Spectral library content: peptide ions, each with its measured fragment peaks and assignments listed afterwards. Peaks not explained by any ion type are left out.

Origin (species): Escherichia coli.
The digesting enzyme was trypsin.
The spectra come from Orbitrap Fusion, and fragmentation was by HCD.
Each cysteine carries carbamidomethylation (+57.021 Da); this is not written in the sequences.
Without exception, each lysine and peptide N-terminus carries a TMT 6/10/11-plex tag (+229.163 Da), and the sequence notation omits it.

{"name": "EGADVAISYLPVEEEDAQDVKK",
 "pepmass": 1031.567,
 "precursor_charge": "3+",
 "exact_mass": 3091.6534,
 "peaks": [[136.08, 29, "immonium Y"], [326.17, 12, "internal PVE"], [376.28, 17, "y1"], [573.87, 33, "y6^2"], [602.30, 100, "b4"], [701.37, 60, "b5"], [733.54, 17, "y2"], [772.41, 84, "b6"], [824.95, 11, "y10^2"], [832.61, 23, "y3"], [885.49, 21, "b7"], [923.01, 37, "y12^2"], [947.64, 12, "y4"], [954.51, 31, "b8-H2O"], [972.53, 22, "b8"], [979.55, 9, "y13^2"], [1075.70, 10, "y5"], [1117.58, 13, "b9-H2O"], [1135.58, 19, "b9"], [1146.73, 15, "y6"], [1248.67, 22, "b10"], [1519.85, 11, "y9"], [1845.00, 19, "y12"]]}
Certainty: 0.99

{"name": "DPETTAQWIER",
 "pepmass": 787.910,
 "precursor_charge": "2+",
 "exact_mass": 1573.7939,
 "peaks": [[158.09, 2, "y1-NH3"], [159.09, 12, "immonium W"], [175.12, 21, "y1"], [199.11, 2, "internal PE-CO"], [227.10, 2, "internal PE"], [287.13, 3, "y2-NH3"], [304.16, 3, "y2"], [328.15, 2, "internal PET"], [400.22, 2, "y3-NH3"], [417.25, 2, "y3"], [543.30, 3, "a3"], [571.30, 6, "b3"], [586.30, 2, "y4-NH3"], [603.32, 4, "y4"], [628.29, 3, "internal PETTAQ"], [672.35, 5, "b4"], [731.38, 2, "y5"], [755.38, 2, "b5-H2O"], [773.39, 7, "b5"], [778.90, 5, "p-H2O^2"], [802.42, 4, "y6"], [826.42, 2, "b6-H2O"], [844.43, 8, "b6"], [903.47, 5, "y7"], [944.49, 3, "a7"], [972.49, 23, "b7"], [1004.51, 12, "y8"], [1130.57, 2, "a8"], [1133.56, 4, "y9"], [1158.57, 6, "b8"], [1212.60, 3, "y10-H2O"], [1213.58, 3, "y10-NH3"], [1230.61, 100, "y10"], [1271.65, 3, "b9"], [1400.69, 3, "b10"]]}
Certainty: 0.99

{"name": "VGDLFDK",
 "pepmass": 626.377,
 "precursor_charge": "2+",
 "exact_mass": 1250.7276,
 "peaks": [[120.08, 8, "immonium F"], [301.25, 29, "a1"], [329.24, 31, "b1"], [376.28, 98, "y1"], [386.27, 10, "b2"], [491.31, 17, "y2"], [501.29, 100, "b3"], [586.39, 8, "a4"], [614.38, 18, "b4"], [617.37, 9, "p-H2O^2"], [638.38, 20, "y3"], [733.45, 4, "y4-H2O"], [751.46, 59, "y4"], [761.45, 14, "b5"], [866.49, 8, "y5"], [876.47, 59, "b6"], [923.51, 50, "y6"]]}
Certainty: 0.98

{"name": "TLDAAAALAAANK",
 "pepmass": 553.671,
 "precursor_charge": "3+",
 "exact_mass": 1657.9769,
 "peaks": [[115.09, 3, "internal AA-CO"], [143.08, 4, "internal AA"], [157.13, 3, "internal AL-CO"], [185.13, 6, "internal AL"], [281.18, 2, "y3^2"], [331.22, 2, "b1"], [376.28, 24, "y1"], [473.30, 7, "y2-NH3"], [490.32, 45, "y2"], [544.34, 4, "y3-NH3"], [559.33, 13, "b3"], [561.36, 53, "y3"], [615.37, 4, "y4-NH3"], [630.37, 24, "b4"], [632.40, 44, "y4"], [673.41, 3, "a5"], [701.41, 59, "b5"], [703.44, 29, "y5"], [744.45, 2, "a6"], [772.45, 64, "b6"], [815.49, 3, "a7"], [816.52, 5, "y6"], [843.48, 100, "b7"], [956.57, 5, "b8"]]}
Certainty: 0.99